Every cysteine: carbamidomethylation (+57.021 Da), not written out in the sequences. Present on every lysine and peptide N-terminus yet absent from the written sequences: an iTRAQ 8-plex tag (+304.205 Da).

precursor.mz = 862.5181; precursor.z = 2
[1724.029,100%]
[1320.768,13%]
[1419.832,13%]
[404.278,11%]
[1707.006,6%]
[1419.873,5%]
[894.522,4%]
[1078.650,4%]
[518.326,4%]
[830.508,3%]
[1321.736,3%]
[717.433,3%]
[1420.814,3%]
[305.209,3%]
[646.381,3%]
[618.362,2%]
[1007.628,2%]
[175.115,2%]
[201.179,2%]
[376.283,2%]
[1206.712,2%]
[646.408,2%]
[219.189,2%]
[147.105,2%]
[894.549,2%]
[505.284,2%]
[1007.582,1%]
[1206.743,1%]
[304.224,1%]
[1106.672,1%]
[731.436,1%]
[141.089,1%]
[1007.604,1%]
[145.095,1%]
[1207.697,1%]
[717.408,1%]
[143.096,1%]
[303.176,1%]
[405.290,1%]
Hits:
1. VNQAIYLLTTGAR (prob. 99%)
Chemical formula: C70[13C]7H130N21[15N]O22; Calculated mass: 1722.9935 Da; Share of listed intensity explained: 25%; Bond coverage: 10 of 12; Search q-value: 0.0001
Peak assignments:
y1 175.115
y3 303.176
y6 618.362
y7 731.436
y9 1007.582
b1 404.278
b2 518.326
b3 646.381
b4 717.408
b5 830.508
b7 1106.672
b9 1320.768
a1 376.283
a7 1078.650
whole tag 305.209

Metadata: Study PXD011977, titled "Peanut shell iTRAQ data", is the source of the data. The analysed material came from Arachis hypogaea. enzyme=trypsin. MS used: TripleTOF 5600.